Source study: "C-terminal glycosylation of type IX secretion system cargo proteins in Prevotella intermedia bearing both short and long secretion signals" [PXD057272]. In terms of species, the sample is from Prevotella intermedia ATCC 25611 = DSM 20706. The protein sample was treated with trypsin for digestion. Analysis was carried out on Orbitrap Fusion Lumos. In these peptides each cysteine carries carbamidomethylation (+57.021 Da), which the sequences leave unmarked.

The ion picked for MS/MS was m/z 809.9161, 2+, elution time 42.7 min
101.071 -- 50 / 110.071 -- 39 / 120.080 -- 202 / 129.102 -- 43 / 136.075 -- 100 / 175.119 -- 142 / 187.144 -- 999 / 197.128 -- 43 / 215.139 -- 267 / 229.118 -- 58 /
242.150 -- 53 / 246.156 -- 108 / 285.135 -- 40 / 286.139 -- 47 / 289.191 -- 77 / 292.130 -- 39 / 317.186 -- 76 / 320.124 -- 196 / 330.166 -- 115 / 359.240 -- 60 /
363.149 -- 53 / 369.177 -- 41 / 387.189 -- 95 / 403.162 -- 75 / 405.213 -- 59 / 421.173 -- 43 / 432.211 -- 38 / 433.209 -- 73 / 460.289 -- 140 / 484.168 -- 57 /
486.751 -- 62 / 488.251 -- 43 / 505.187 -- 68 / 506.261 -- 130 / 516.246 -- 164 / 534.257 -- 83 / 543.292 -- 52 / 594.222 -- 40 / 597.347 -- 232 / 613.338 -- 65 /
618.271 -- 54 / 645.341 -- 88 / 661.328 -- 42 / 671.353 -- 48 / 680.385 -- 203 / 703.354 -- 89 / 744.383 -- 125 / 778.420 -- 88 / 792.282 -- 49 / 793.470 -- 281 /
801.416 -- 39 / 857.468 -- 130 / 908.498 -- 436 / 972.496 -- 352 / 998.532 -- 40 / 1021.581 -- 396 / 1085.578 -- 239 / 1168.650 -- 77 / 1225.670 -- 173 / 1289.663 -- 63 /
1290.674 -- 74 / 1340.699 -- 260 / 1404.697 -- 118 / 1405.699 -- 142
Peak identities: y1 175.119; y2 246.156; y3 359.240; y4 460.289; y5 597.347; y6 744.383; y7 857.468; y8 972.496; y8++ 486.751; y9 1085.578; y9++ 543.292; y11 1289.663; y11++ 645.341; y12 1404.697; b2 215.139; b3 330.166; b4 387.189; b5 534.257; y6-CH4SO 680.385; y7-CH4SO 793.470; y8-CH4SO 908.498; y9-CH4SO 1021.581; y10-CH4SO 1168.650; y11-CH4SO 1225.670; y11-CH4SO++ 613.338; y12-CH4SO 1340.699; b2-H2O 197.128; b4-H2O 369.177; b5-H2O 516.246; a2 187.144; a5 506.261; int. LD 229.118; int. LDG 286.139; int. DGF 320.124; int. LDGF 433.209; immonium H 110.071; immonium F 120.080; y11 M+1 1290.674; y12 M+1 1405.699
Interpretation: TLDGFIDIM[Oxidation]HTIAR
Probability correct: 0.99
Elemental formula: C71H115N19O22S; Monoisotopic mass: 1617.8185 Da; Mass error: -0.5 ppm; Intensity explained: 82%; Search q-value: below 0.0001; Source protein: Probable glycine dehydrogenase (decarboxylating) subunit 2 (gcvPB, A0A246ET99); Location: 438-451; Species: Prevotella intermedia